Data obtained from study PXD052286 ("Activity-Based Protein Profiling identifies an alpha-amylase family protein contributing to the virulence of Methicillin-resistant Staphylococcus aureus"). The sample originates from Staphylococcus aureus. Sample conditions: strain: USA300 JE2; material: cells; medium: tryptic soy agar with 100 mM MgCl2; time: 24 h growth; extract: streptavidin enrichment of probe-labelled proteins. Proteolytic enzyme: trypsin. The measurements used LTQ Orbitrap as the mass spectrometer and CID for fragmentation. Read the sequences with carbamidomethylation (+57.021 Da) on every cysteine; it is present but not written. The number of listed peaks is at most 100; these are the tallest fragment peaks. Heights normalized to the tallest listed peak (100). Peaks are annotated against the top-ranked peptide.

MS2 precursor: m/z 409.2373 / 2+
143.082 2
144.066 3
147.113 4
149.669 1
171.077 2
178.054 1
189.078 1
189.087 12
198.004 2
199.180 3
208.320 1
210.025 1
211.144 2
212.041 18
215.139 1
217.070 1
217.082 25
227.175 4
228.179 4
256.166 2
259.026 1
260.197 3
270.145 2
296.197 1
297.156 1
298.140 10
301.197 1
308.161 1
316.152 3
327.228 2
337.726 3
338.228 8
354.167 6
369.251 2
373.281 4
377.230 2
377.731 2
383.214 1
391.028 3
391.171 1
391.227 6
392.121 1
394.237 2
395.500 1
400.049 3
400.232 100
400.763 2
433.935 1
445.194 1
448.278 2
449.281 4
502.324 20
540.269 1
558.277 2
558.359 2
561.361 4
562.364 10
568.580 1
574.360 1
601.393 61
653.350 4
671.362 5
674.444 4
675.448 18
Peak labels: {"147.113": "y1", "260.197": "y2", "373.281": "y3", "502.324": "y4", "601.393": "y5", "301.197": "y5^2", "217.082": "b2", "316.152": "b3", "445.194": "b4", "558.277": "b5", "671.362": "b6", "298.140": "b3-H2O", "540.269": "b5-H2O", "653.350": "b6-H2O", "189.087": "a2", "400.232": "precursor-H2O^2", "199.180": "int IL-CO", "227.175": "int IL"}
Suggested sequence: DTVEILK
Assignment confidence: high, 85%
Next best: something unlisted (very low, 15%)
Calculated mass: 816.4593 Da; Intensity explained: 65%; Backbone bonds with an ion: 5 of 6; Measured neutral mass: 816.460 Da; Order not shown by the fragments: D1-T2